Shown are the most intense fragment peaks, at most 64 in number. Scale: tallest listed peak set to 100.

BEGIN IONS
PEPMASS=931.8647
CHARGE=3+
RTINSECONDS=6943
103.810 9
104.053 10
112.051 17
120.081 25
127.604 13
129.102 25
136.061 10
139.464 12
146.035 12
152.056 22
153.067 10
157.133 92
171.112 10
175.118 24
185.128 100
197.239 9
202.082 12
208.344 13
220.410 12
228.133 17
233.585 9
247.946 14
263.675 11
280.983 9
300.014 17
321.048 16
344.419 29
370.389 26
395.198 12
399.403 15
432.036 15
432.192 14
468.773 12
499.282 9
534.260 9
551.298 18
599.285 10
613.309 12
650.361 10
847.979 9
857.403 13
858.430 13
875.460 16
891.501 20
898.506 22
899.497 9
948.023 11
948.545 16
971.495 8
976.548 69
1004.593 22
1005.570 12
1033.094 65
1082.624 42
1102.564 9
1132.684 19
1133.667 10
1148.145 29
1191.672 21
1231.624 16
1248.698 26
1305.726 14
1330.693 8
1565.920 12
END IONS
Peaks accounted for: 175.118 is y1 +R | 395.198 is y3 +GY | 551.298 is y5 +GV | 650.361 is y6 +V | 891.501 is y8 +QL | 1004.593 is y9 +L | 1132.684 is y10 +K | 1565.920 is y14 | 847.979 is y15++ +E | 898.506 is y16++ +T | 948.023 is y17++ +V | 976.548 is y18++ +G | 1033.094 is y19++ +I | 1082.624 is y20++ +V | 1148.145 is y21++ +M | 1191.672 is y22++ +S | 1248.698 is y23++ +N | 185.128 is b2 +AL | 499.282 is b5 +LNS | 899.497 is b9 | 534.260 is y5-NH3 | 613.309 is b6-NH3 | 157.133 is a2 | 171.112 is internal-IG | 202.082 is internal-NS | 228.133 is internal-LN | 432.192 is internal-NSMV | 104.053 is imm. M | 120.081 is imm. F
Proposed sequence: ALLNSMVIGVTEGFTKKLQLVGVGYR
Certainty: high, 99%
Modified residues: none
Formula: C127H213N33O35S
Share of listed intensity explained: 61%
Bond coverage: 18 of 25
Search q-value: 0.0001
Source protein: Large ribosomal subunit protein uL6 (rplF, P0AG57)
Precursor neutral mass: 2792.572 Da
Residues whose order the peaks leave open: A1-L2, G13-K16, Q19-L20, G22-V23, G24-Y25

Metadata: Recorded for this sample: material: cell-free expression reaction (PURE system); time: 16 h at 37 °C; extract: tryptic digest. The digest was prepared with trypsin. Data acquired on Q Exactive.